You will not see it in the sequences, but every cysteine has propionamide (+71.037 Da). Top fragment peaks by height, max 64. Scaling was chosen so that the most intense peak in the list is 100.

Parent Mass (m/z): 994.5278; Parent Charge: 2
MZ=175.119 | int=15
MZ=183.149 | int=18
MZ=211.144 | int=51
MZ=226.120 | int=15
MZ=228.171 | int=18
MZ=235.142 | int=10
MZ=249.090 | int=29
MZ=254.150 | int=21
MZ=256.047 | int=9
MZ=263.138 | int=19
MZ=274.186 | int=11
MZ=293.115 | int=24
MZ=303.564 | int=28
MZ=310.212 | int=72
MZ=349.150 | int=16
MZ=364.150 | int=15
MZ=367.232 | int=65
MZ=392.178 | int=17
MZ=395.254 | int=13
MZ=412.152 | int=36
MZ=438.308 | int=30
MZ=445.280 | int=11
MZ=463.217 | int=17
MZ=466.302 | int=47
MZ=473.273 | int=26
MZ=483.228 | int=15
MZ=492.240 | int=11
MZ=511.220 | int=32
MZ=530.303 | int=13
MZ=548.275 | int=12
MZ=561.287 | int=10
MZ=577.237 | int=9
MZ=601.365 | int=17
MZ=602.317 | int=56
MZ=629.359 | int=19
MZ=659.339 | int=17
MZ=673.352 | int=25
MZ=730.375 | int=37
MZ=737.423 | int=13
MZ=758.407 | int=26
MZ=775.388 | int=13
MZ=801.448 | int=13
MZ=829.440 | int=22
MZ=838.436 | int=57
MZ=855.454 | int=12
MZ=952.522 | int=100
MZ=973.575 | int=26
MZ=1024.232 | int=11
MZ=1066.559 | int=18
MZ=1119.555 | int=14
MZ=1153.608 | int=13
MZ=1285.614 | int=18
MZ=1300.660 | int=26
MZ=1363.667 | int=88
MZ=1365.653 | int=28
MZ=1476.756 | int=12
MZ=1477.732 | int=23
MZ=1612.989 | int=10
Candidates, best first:
#1 LISNFLFSNPPPAQTSVR	highly likely, 90%
Monoisotopic mass: 1987.0527 Da; Precursor error: -5.9 ppm; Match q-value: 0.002; Protein's organism: Bos taurus
Annotated peaks: y9+ 952.522 | y8-NH3+ 838.436 | y12+ 1300.660 | y7+ 758.407 | y10+ 1066.559 | y1+ 175.119 | y11+ 1153.608 | y8+ 855.454 | y2+ 274.186

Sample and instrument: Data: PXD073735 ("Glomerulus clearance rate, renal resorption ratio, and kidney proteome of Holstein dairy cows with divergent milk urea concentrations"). The sample was taken from Bos taurus. The sample: strain: German Holstein; material: kidney cortex and medulla; medium: total mixed ration, 15% crude protein. For digestion, trypsin was used. Data were collected on Q Exactive HF.